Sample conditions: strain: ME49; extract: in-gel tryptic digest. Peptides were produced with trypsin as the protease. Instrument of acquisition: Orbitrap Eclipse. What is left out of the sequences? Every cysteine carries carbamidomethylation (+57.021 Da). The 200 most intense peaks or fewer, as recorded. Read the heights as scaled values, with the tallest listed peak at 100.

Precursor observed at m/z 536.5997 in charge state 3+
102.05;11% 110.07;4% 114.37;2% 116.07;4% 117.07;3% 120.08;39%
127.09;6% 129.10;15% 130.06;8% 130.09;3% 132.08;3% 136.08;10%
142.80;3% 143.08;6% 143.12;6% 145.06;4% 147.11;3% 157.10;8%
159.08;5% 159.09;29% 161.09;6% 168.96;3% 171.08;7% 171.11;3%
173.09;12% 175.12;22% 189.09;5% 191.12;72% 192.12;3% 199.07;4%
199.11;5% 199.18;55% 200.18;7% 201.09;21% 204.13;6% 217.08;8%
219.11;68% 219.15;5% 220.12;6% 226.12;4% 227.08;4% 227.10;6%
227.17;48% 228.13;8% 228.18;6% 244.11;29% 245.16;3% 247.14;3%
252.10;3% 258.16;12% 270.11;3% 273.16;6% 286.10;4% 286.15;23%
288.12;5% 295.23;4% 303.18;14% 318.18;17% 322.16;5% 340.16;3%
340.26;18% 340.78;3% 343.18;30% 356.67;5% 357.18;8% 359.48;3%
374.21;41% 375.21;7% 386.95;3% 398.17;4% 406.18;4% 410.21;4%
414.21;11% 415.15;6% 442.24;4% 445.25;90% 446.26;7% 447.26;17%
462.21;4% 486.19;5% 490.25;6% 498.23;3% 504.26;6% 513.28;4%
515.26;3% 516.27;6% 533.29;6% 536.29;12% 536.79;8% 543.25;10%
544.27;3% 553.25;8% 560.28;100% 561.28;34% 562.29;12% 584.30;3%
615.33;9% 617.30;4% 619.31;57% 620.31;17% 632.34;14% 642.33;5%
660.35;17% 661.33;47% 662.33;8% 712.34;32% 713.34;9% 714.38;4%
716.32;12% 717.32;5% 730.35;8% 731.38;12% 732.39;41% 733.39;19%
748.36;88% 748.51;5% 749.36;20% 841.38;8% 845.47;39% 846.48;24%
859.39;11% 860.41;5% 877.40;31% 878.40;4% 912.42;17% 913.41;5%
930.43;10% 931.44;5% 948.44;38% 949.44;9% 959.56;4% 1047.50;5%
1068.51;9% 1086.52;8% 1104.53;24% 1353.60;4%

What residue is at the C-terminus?
Arginine (R).

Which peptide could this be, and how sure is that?
AFVWGVAESTDAAQR
Posterior probability: 99%
Alternatives: none in contention

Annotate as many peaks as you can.
- 102.05: imm(E)
- 120.08: imm(F)
- 129.10: internal-GV-CO
- 143.08: internal-AA
- 143.12: internal-VA-CO
- 157.10: internal-GV
- 159.09: imm(W)
- 161.09: internal-ST-CO
- 171.08: internal-ST-H2O
- 171.11: internal-VA
- 173.09: internal-AE-CO
- 175.12: y1
- 189.09: internal-ST
- 191.12: a2
- 192.12: a2 M+1
- 199.07: internal-ES-H2O
- 201.09: internal-AE
- 217.08: internal-ES
- 219.11: b2
- 219.15: internal-FV-CO
- 220.12: b2 M+1
- 228.13: internal-GVA
- 244.11: internal-WG
- 247.14: internal-FV
- 270.11: internal-AES-H2O
- 286.15: y2-NH3
- 288.12: internal-AES
- 303.18: y2
- 318.18: b3
- 322.16: y6-H2O(2+)
- 343.18: internal-VWG
- 357.18: internal-GVAE
- 374.21: y3
- 414.21: internal-WGVA
- 442.24: internal-VWGV
- 445.25: y4
- 446.26: y4 M+1
- 490.25: internal-FVWG
- 504.26: b4
- 543.25: y5-NH3
- 560.28: y5
- 561.28: y5 M+1
- 562.29: y5 M+2
- 642.33: b6-H2O
- 660.35: b6
- 661.33: y6
- 662.33: y6 M+1
- 730.35: y7-H2O
- 731.38: b7
- 748.36: y7
- 749.36: y7 M+1
- 859.39: y8-H2O
- 877.40: y8
- 878.40: y8 M+1
- 930.43: y9-H2O
- 931.44: y9-H2O M+1
- 948.44: y9
- 949.44: y9 M+1
- 1047.50: y10
- 1086.52: y11-H2O
- 1104.53: y11